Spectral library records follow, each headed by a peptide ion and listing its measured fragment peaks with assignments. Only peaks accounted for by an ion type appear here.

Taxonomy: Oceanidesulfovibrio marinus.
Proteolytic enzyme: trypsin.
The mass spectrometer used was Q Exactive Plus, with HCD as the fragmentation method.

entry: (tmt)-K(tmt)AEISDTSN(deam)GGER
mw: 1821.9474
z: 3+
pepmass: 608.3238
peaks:
158.092|116 "y1-NH3"
175.119|646 "y1"
230.169|282 "intact tag"
287.134|223 "y2-NH3"
361.134|123 "TSN(deam)G internal"
385.255|181 "b3-H2O^2"
394.257|522 "b3^2"
418.203|999 "y4"
450.799|129 "b4^2"
551.827|667 "b6^2"
703.381|778 "b9^2"
721.310|265 "y7"
760.401|144 "b11^2"
824.923|146 "b12^2"
Probability: 0.98

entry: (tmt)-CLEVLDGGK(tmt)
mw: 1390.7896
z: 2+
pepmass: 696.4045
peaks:
102.055|61 "Imm-E"
230.170|748 "intact tag"
305.184|69 "a1"
333.178|223 "b1"
376.275|342 "y1"
418.268|72 "a2"
433.297|98 "y2"
446.263|184 "b2"
490.318|999 "y3"
547.309|72 "a3"
575.305|508 "b3"
605.344|273 "y4"
674.373|352 "b4"
687.395|194 "precursor-H2O^2"
718.428|293 "y5"
787.457|177 "b5"
817.497|219 "y6"
902.484|538 "b6"
946.540|121 "y7"
1059.623|88 "y8"
Probability: 0.99

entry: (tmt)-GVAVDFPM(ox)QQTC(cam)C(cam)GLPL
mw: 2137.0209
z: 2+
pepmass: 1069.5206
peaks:
133.043|38 "Imm-C(cam)"
211.144|12 "y2-H2O"
218.059|41 "C(cam)G internal"
229.154|999 "y2"
230.170|23 "intact tag"
245.095|27 "PM(ox) internal"
257.124|14 "QQ internal"
262.085|27 "TC(cam) internal"
287.190|15 "b1"
321.068|29 "C(cam)C(cam) internal"
331.143|46 "C(cam)GL internal"
342.238|21 "y3"
358.264|21 "a2"
373.154|50 "PM(ox)Q internal"
378.089|90 "C(cam)C(cam)G internal"
386.259|74 "b2"
457.296|71 "b3"
479.137|24 "TC(cam)C(cam)G internal"
491.173|29 "C(cam)C(cam)GL internal"
501.212|81 "PM(ox)QQ internal"
528.370|18 "a4"
556.365|143 "b4"
602.260|16 "PM(ox)QQT internal"
671.392|333 "b5"
790.466|36 "a6"
818.460|455 "b6"
915.513|17 "b7"
998.548|19 "b8-CH4SO"
1062.548|64 "b8"
1126.609|17 "b9-CH4SO"
1190.608|61 "b9"
1254.663|19 "b10-CH4SO"
1318.665|61 "b10"
1401.700|13 "b11-H2O"
1419.719|22 "b11"
1909.863|15 "b15"
Probability: 0.99

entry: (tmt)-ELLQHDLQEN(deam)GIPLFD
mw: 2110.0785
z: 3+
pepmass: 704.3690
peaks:
110.072|185 "Imm-H"
120.081|999 "Imm-F"
230.170|129 "intact tag"
263.105|508 "y2-H2O"
281.113|408 "y2"
358.212|77 "PLF internal"
483.266|232 "b6^2"
491.249|253 "y4"
539.808|128 "b7^2"
603.837|253 "b8^2"
668.358|316 "b9^2"
713.436|94 "b4"
725.872|114 "b10^2"
745.873|75 "b11-NH3^2"
754.382|542 "b11^2"
801.920|56 "b12-H2O^2"
810.924|279 "b12^2"
965.525|71 "b6"
1078.607|63 "b7"
Probability: 0.98